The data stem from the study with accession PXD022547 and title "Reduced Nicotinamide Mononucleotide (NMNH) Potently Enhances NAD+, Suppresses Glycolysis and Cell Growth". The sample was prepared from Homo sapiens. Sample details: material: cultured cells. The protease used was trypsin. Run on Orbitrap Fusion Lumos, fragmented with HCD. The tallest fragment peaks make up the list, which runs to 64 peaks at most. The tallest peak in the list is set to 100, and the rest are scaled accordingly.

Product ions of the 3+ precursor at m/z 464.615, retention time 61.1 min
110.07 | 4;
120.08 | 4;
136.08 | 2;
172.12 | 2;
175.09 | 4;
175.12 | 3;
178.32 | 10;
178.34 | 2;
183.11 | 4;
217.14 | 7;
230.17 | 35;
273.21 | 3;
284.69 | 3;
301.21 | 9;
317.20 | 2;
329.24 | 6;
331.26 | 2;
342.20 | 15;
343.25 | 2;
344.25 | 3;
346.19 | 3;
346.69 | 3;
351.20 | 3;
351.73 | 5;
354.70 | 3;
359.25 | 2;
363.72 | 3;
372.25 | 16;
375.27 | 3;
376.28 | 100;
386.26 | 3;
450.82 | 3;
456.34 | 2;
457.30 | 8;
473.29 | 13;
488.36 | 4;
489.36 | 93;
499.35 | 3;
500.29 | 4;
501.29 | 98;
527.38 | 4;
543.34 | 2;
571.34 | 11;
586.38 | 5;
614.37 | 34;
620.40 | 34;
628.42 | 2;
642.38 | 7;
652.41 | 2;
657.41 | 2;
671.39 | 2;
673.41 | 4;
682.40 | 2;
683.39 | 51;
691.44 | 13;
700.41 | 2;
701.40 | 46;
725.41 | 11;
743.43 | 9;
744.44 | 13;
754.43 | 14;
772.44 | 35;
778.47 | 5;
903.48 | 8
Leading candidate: [TMT6plex]-AAEISAMLK[TMT6plex]
How sure: firm, 99%
PTMs: a TMT 6/10/11-plex tag on the N-terminus and a TMT 6/10/11-plex tag on K9
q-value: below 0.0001
From protein: Ribonucleases P/MRP protein subunit POP1 (POP1, Q99575)
Protein positions: 112-120
Fragment annotation: 230.17 tag ion | 273.21 a1 | 301.21 b1 | 344.25 a2 | 359.25 y1-NH3 | 372.25 b2 | 376.28 y1 | 473.29 a3 | 489.36 y2 | 501.29 b3 | 586.38 a4 | 614.37 b4 | 620.40 y3 | 673.41 a5 | 683.39 b5-H2O | 691.44 y4 | 701.40 b5 | 754.43 b6-H2O | 772.44 b6 | 778.47 y5 | 903.48 b7